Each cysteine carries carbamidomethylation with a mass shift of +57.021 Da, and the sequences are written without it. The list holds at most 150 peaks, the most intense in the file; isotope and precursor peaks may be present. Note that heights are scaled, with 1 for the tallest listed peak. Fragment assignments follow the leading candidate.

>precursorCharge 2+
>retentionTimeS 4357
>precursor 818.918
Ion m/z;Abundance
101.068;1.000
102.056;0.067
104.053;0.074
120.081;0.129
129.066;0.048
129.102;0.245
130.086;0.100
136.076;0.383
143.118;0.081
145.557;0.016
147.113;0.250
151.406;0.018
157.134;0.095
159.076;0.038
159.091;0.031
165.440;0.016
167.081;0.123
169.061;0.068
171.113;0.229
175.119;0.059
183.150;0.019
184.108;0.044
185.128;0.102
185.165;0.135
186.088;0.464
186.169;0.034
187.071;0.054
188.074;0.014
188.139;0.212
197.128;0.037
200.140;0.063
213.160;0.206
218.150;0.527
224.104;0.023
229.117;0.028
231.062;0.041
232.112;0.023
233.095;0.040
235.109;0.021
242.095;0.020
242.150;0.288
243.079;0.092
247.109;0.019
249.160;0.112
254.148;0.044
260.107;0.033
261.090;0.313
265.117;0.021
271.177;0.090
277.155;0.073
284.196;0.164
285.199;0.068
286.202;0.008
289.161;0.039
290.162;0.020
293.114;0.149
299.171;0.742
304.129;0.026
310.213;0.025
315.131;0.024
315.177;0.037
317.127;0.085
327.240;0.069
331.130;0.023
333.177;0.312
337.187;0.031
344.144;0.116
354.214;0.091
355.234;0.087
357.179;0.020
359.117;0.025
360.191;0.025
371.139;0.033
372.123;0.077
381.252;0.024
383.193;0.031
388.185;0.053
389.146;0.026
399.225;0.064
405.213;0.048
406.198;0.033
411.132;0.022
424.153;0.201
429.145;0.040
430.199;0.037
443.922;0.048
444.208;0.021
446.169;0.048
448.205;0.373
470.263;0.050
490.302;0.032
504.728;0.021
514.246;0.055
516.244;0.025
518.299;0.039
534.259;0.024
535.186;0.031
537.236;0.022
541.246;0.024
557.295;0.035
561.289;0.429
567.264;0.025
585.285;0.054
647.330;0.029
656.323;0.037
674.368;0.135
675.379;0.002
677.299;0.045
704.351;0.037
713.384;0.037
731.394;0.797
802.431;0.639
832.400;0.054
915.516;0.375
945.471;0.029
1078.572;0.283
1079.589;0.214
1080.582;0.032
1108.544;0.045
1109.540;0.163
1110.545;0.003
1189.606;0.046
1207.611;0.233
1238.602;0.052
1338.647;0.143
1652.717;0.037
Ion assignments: 102.056 -> E immonium, 104.053 -> M immonium, 129.066 -> int AG, 129.102 -> y1-H2O, 130.086 -> y1-NH3, 136.076 -> Y immonium, 143.118 -> a2, 147.113 -> y1, 157.134 -> int LA-CO, 159.076 -> int DA-CO, 171.113 -> b2, 185.128 -> int LA, 186.088 -> int GQ, 187.071 -> int DA, 188.074 -> int DA iso1, 200.140 -> y2-H2O, 218.150 -> y2, 229.117 -> int LD, 231.062 -> int DD, 232.112 -> int QM-CO, 233.095 -> int ME-CO, 242.150 -> int LAG, 243.079 -> int ME-H2O, 249.160 -> int YL-CO, 260.107 -> int QM, 261.090 -> int ME, 265.117 -> int EY-CO, 271.177 -> a3, 277.155 -> int YL, 284.196 -> int GLL, 285.199 -> int GLL iso1, 286.202 -> int GLL iso2, 293.114 -> int EY, 299.171 -> b3, 317.127 -> int GQM, 333.177 -> y3, 344.144 -> int LDD, 355.234 -> int LAGL, 371.139 -> int QME-H2O, 388.185 -> int EYL-H2O, 389.146 -> int QME, 399.225 -> int GLLD, 405.213 -> int YLAG, 406.198 -> int EYL, 424.153 -> int MEY, 446.169 -> int GQME, 448.205 -> y4, 537.236 -> int MEYL, 541.246 -> b5-H2O, 561.289 -> y5, 674.368 -> y6, 713.384 -> y7-H2O, 731.394 -> y7, 802.431 -> y8, 915.516 -> y9, 1078.572 -> y10, 1207.611 -> y11, 1338.647 -> y12
Assignment: IGQMEYLAGLLDDAK - high, 99%
Mods: none; Molecular formula: C72H117N17O24S; Intensity explained: 70%; Protein match: Tryptophanase (tnaA, A0AAE6M6Z0); Precursor neutral mass: 1635.821 Da

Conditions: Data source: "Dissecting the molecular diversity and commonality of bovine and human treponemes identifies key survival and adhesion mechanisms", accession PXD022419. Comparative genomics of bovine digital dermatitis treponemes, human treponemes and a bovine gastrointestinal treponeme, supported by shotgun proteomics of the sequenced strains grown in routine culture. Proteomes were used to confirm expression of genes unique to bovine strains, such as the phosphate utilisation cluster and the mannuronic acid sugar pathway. Sample conditions: material: cell pellet. The digestion used trypsin. Note that the instrument was Q Exactive.